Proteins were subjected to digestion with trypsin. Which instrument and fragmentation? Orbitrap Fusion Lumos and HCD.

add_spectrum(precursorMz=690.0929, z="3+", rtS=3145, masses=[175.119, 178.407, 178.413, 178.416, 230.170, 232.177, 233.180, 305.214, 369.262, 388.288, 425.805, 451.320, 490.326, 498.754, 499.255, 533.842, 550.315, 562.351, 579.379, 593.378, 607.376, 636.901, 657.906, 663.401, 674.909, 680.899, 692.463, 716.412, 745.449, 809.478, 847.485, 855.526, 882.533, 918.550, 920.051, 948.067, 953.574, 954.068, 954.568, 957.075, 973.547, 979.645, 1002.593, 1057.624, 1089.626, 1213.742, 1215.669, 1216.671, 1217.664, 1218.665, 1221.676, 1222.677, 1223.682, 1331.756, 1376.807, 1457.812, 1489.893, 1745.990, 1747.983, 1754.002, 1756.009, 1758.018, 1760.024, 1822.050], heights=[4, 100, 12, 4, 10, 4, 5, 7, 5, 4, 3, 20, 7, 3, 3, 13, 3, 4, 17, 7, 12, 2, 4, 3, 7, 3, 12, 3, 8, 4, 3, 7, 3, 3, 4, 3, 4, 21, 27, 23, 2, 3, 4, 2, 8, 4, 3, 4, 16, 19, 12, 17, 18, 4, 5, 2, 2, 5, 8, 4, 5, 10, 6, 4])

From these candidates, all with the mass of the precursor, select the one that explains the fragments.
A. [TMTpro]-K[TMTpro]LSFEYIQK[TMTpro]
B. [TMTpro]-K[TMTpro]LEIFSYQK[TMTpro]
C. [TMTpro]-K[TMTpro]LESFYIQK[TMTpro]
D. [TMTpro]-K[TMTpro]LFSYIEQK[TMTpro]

It's C: [TMTpro]-K[TMTpro]LESFYIQK[TMTpro].

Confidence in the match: almost certain
Peak annotations: 305.214 is intact tag, 369.262 is b1++, 425.805 is b2++, 451.320 is y1, 490.326 is b3++, 533.842 is b4++, 562.351 is y2-NH3, 579.379 is y2, 607.376 is b5++, 692.463 is y3, 745.449 is b7++, 809.478 is b8++, 855.526 is y4, 979.645 is b3, 1002.593 is y5, 1089.626 is y6, 1213.742 is b5, 1218.665 is y7, 1331.756 is y8, 1376.807 is b6, 1489.893 is b7